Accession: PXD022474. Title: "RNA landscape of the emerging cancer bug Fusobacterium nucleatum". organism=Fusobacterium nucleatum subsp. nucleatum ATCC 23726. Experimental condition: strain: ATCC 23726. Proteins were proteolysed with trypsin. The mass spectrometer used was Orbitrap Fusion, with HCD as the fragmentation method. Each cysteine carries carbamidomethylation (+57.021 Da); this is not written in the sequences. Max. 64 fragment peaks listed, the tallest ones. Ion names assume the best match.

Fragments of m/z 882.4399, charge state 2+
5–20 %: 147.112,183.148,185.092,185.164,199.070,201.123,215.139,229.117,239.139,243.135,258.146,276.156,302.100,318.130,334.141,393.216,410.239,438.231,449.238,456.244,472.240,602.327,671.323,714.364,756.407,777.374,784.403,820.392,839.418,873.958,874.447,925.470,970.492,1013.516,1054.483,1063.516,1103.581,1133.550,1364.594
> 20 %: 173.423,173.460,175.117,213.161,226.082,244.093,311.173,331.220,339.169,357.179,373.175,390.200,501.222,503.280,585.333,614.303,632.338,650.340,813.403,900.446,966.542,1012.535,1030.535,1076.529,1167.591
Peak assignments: 175.117 is y1 +R, 331.220 is y2 +R, 632.338 is y10²⁺, 501.222 is b4, 614.303 is b5 +L, 777.374 is b6 +Y, 1076.529 is b8 +WI, 1133.550 is b9 +G, 671.323 is y6-NH3, 784.403 is y7-NH3, 970.492 is y8-NH3, 239.139 is b2-H2O
Best match: [+42.0106]-ITEDLYWIGANDRR
Est. probability: 0.70